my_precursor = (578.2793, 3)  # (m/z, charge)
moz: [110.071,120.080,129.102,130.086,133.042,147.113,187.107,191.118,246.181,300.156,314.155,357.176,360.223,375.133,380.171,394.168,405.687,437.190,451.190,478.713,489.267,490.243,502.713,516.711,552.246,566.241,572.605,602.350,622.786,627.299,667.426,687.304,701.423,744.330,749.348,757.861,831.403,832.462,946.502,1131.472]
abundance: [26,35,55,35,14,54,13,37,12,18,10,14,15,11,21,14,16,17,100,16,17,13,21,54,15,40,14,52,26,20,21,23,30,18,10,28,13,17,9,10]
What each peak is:
imm H: 110.07
imm F: 120.08
y1-H2O: 129.10
y1-NH3: 130.09
imm C(cam): 133.04
y1: 147.11
a2: 191.12
y2: 246.18
b5++: 314.16
internal-LEN: 357.18
y3: 360.22
b6++: 394.17
b7++: 451.19
y4: 489.27
b4: 490.24
b8++: 516.71
b9++: 566.24
p-NH3+++: 572.61
y5: 602.35
b10++: 622.79
b5: 627.30
b11++: 687.30
y6: 701.42
b12++: 744.33
y12-NH3++: 749.35
y12++: 757.86
y13++: 831.40
y7: 832.46
y8: 946.50
b9: 1131.47
Best match: AFDRHC[+57.0215]NMVLENVK
P(correct): 0.99
PTMs: carbamidomethylation on C6 | Explained intensity: 83% | Backbone bonds with an ion: 12 of 13 | Organism: Homo sapiens | Order not shown by the fragments: D3-R4

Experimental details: The study's record names Homo sapiens and Mus musculus. The study asks what sacsin, the protein lost in the neurodegenerative ataxia ARSACS, does in neurons. Endogenous sacsin was immunoprecipitated from SH-SY5Y cells differentiated into neurons, with SACS knockout cells as the negative control, to find its interactors. Label-free proteomics compared cerebella of 5-month-old Sacs knockout and wild-type mice (3 each, each injected twice). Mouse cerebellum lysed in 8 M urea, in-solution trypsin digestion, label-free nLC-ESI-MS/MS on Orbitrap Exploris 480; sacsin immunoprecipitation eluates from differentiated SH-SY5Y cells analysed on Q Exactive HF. Experimental condition: strain: C57BL/6; material: cerebellum; genotype: Sacs knockout; extract: whole tissue lysate (8 M urea); method: Orbitrap Exploris 480. Protease used: trypsin. For these spectra the fragmentation method was HCD.